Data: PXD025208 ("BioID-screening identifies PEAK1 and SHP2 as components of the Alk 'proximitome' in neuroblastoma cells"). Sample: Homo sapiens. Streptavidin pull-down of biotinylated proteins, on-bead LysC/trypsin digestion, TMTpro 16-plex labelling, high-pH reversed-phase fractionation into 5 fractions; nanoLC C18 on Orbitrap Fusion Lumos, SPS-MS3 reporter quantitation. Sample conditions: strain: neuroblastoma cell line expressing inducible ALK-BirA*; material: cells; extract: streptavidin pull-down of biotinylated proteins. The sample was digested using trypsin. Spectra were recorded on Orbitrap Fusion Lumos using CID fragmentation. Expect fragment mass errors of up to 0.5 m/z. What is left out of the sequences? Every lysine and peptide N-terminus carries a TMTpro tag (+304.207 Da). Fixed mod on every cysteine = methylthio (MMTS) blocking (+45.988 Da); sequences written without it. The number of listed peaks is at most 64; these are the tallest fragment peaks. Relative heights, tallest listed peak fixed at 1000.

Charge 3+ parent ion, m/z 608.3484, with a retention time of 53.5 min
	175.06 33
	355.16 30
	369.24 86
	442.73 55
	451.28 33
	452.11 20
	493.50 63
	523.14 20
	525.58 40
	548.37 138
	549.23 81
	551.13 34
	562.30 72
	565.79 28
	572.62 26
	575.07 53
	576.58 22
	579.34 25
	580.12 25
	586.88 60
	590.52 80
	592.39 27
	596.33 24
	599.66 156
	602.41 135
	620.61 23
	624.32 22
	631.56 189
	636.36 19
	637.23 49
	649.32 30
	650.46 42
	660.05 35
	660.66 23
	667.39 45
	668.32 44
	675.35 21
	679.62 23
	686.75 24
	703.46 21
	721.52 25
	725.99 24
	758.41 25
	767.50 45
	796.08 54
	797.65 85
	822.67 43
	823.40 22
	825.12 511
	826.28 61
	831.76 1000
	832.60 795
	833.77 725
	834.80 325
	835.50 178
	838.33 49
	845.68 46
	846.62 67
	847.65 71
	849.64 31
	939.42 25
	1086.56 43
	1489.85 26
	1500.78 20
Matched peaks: {"825.12": "b9++", "631.56": "b5++", "602.41": "p-H2O+++", "369.24": "b1++", "562.30": "y5", "493.50": "b3++", "575.07": "b4++", "838.33": "y7", "767.50": "b8++", "1086.56": "y9", "660.05": "b6++", "175.06": "y1", "939.42": "y8", "703.46": "b7++", "675.35": "y6"}
Candidate sequences: {"KFTYLGSQDR": 0.99}
Modifications: only the fixed ones
Error: -0.0 ppm
Bonds covered: 9 of 9
Protein: Zinc finger CCCH-type antiviral protein 1 (ZC3HAV1, Q7Z2W4)
Organism: Homo sapiens
Observed mass: 1822.023 Da
Residues whose order the peaks leave open: none